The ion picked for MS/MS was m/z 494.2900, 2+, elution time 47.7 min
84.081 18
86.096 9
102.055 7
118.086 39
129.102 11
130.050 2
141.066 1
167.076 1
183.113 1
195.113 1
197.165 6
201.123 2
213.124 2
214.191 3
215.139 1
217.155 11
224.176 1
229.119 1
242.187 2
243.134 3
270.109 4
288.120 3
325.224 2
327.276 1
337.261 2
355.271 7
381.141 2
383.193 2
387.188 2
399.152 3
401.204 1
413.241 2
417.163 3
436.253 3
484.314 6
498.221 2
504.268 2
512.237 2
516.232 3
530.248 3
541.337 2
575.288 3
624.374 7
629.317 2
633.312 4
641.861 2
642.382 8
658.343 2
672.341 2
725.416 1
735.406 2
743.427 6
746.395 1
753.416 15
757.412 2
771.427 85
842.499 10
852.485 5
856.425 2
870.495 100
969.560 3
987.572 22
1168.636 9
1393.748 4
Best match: KIIEGTEVV - 99%
Chemical formula: C44H78N10O15
Monoisotopic mass: 986.5648 Da
Matched intensity: 83%
Backbone bonds with an ion: 7 of 8
From protein: Phosphoinositide 3-kinase regulatory subunit 4 (PIK3R4, Q99570)
Precursor neutral mass: 986.565 Da
Peak annotations:
m/z 84.081: K-NH3 immonium
m/z 86.096: L/I immonium
m/z 102.055: E immonium
m/z 118.086: y1+
m/z 201.123: int EV-CO
m/z 214.191: a2+
m/z 215.139: int IE-CO
m/z 217.155: y2+
m/z 224.176: b2-H2O+
m/z 229.119: int EV
m/z 242.187: b2+
m/z 243.134: int IE
m/z 270.109: int EGT-H2O
m/z 288.120: int EGT
m/z 327.276: a3+
m/z 337.261: b3-H2O+
m/z 355.271: b3+
m/z 387.188: int GTEV
m/z 401.204: int IEGT
m/z 413.241: int IIEG
m/z 417.163: int EGTE
m/z 484.314: b4+
m/z 504.268: y5+
m/z 541.337: b5+
m/z 624.374: b6-H2O+
m/z 633.312: y6+
m/z 642.382: b6+
m/z 743.427: a7+
m/z 746.395: y7+
m/z 753.416: b7-H2O+
m/z 771.427: b7+
m/z 842.499: a8+
m/z 852.485: b8-H2O+
m/z 870.495: b8+
m/z 987.572: parent+

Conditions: The origin of the sample is Homo sapiens. Recorded for this sample: run type: fraction series; strain: SK-N-MC expressing HLA-A*02:01; material: cells; health: Ewing sarcoma; treatment: untreated; extract: HLA class I peptides (bb7.2 immunoprecipitation); fraction: 6. The analysis was done without digesting the sample with a protease. The measurements were made on Orbitrap Fusion.